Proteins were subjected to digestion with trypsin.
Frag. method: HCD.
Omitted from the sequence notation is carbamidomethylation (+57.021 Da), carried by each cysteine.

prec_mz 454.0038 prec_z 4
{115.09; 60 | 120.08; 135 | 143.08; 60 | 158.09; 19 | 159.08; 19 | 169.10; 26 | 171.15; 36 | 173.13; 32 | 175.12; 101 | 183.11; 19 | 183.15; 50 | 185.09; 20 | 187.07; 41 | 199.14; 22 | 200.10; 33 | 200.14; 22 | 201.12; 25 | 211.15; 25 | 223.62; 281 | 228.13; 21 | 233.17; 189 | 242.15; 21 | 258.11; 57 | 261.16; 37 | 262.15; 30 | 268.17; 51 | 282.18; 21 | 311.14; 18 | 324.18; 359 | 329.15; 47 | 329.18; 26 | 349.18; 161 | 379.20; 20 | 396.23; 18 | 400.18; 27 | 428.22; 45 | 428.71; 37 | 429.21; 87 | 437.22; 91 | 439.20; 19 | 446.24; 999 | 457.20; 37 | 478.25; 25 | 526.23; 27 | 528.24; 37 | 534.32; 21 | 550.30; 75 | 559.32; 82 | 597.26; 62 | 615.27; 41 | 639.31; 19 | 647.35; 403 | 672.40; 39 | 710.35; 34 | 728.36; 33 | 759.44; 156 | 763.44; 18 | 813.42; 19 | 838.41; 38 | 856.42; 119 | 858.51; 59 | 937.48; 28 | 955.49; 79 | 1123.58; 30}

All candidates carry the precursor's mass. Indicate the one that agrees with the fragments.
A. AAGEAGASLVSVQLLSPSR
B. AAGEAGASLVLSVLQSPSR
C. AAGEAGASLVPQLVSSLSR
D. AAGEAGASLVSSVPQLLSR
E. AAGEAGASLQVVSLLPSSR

E: AAGEAGASLQVVSLLPSSR. A count of matched b and y ions gives 14 for A, 12 for B, 10 for C, 10 for D and 19 for E.

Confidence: 99%
Peak identities: a2+ 115.09, b2+ 143.08, y1-NH3+ 158.09, int. AS 159.08, int. VV-CO 171.15, int. SL-CO 173.13, y1+ 175.12, int. SL-H2O 183.11, int. LP-CO 183.15, int. PS 185.09, int. GE 187.07, int. VV 199.14, b3+ 200.10, int. QV-CO 200.14, int. SL 201.12, int. LP 211.15, y4++ 223.62, int. QV 228.13, int. LQ 242.15, int. AGE 258.11, y2+ 262.15, b4-H2O+ 311.14, b4+ 329.15, int. SLQ 329.18, y3+ 349.18, b5+ 400.18, y4-H2O+ 428.22, y4-NH3+ 429.21, b6-H2O+ 439.20, y4+ 446.24, b6+ 457.20, b7+ 528.24, y10-H2O++ 534.32, y5+ 559.32, b8-H2O+ 597.26, b8+ 615.27, y6+ 672.40, b9-H2O+ 710.35, b9+ 728.36, y7+ 759.44, b10-H2O+ 838.41, b10+ 856.42, y8+ 858.51, b11-H2O+ 937.48, b11+ 955.49, b13-H2O+ 1123.58